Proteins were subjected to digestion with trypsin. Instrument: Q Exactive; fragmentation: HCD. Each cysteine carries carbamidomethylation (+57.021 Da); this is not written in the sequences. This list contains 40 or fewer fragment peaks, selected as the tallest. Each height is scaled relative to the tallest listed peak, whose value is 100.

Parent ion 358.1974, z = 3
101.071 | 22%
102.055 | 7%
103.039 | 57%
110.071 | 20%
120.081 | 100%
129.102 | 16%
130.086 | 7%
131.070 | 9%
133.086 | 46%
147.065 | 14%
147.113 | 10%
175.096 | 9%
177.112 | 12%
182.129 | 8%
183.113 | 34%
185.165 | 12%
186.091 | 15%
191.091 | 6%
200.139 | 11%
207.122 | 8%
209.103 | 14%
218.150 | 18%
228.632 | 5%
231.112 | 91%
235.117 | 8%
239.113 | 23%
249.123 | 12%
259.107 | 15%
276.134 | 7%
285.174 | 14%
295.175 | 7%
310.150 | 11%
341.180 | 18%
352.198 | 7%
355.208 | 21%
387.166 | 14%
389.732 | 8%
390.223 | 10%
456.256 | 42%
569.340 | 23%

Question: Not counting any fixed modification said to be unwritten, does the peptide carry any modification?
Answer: No.

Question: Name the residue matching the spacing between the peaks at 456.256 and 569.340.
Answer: Gap of 113.084 observed, consistent with residue mass 113.084 for leucine or isoleucine (L/I).

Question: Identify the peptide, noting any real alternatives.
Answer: EFQVLTHAK
Probability: 99%

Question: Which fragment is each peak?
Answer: imm Q at 101.07 | a1 at 102.06 | imm H at 110.07 | imm F at 120.08 | y1-H2O at 129.10 | y1-NH3 at 130.09 | y1 at 147.11 | y2-H2O at 200.14 | internal HA at 209.10 | y2 at 218.15 | y4 2+ at 228.63 | internal TH at 239.11 | a2 at 249.12 | b2-H2O at 259.11 | internal FQ at 276.13 | y5 2+ at 285.17 | internal THA at 310.15 | prec-H2O 3+ at 352.20 | y3 at 355.21 | b3-H2O at 387.17 | y7-H2O 2+ at 389.73 | y7-NH3 2+ at 390.22 | y4 at 456.26 | y5 at 569.34